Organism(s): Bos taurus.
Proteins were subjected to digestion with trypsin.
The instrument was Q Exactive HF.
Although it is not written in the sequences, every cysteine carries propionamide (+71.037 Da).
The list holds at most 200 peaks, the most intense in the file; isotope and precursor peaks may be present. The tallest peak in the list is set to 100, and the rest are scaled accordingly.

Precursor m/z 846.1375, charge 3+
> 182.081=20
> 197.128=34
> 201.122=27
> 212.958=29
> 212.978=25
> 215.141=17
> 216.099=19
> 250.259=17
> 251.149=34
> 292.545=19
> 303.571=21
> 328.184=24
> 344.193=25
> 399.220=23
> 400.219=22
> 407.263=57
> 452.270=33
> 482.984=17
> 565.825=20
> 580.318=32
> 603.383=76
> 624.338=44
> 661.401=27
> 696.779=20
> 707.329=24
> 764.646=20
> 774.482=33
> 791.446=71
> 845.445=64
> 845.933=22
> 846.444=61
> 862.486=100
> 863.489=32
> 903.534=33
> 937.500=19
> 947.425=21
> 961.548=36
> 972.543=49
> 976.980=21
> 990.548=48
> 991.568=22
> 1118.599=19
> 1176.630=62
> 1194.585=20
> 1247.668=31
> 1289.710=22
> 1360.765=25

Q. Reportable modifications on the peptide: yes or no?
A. None.

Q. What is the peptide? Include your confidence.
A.
1) HIVTPLLESWALSQVAGMPVFLK	confident

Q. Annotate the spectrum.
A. int. PV = 197.128, int. VT = 201.122, b2 = 251.149, int. PVF = 344.193, int. ALSQ = 400.219, y3 = 407.263, b8++ = 452.270, y11-NH3++ = 580.318, y5 = 603.383, b11++ = 624.338, b6 = 661.401, b7 = 774.482, y7 = 791.446, y8 = 862.486, y8 iso1 = 863.489, b8 = 903.534, y9 = 961.548, b9-H2O = 972.543, b9 = 990.548, b10 = 1176.630, b11 = 1247.668, y12 = 1289.710, b12 = 1360.765

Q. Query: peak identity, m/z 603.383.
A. That's y5 at m/z 603.383, in other words the last 5 residues (PVFLK), charge 1+.